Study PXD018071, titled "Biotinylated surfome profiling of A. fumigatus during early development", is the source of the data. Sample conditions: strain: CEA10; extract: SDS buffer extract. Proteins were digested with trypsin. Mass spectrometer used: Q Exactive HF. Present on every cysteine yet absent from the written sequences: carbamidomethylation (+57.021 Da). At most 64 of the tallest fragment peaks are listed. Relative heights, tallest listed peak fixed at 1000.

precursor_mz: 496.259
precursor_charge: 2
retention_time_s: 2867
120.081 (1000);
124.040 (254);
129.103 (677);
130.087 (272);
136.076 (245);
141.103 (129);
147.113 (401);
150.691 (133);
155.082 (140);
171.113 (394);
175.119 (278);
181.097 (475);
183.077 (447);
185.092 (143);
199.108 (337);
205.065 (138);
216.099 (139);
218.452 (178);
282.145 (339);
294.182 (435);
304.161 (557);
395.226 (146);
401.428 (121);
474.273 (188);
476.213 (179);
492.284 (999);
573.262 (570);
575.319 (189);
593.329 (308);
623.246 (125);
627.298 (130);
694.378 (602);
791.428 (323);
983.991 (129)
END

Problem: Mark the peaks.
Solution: 147.11 y1 +K, 294.18 y2 +F, 395.23 y3 +T, 492.28 y4 +P, 593.33 y5 +T, 694.38 y6 +T, 791.43 y7 +P, 129.10 y1-H2O, 130.09 y1-NH3, 474.27 y4-H2O, 575.32 y5-H2O, 183.08 b2-H2O, 171.11 internal-PT-CO, 181.10 internal-PT-H2O, 199.11 internal-PT, 120.08 immonium F

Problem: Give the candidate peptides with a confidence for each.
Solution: (+42.01)-SAPTTPTFK, secure

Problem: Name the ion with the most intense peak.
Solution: m/z 120.081 is identified as immonium F, representing the immonium ion of phenylalanine.

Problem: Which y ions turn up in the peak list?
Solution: y1, y2, y3, y4, y5, y6 and y7.

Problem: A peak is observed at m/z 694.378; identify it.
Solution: The annotation at m/z 694.378 is y6, which stands for the last 6 residues (TTPTFK), charge 1+.

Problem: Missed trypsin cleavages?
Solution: Zero missed sites.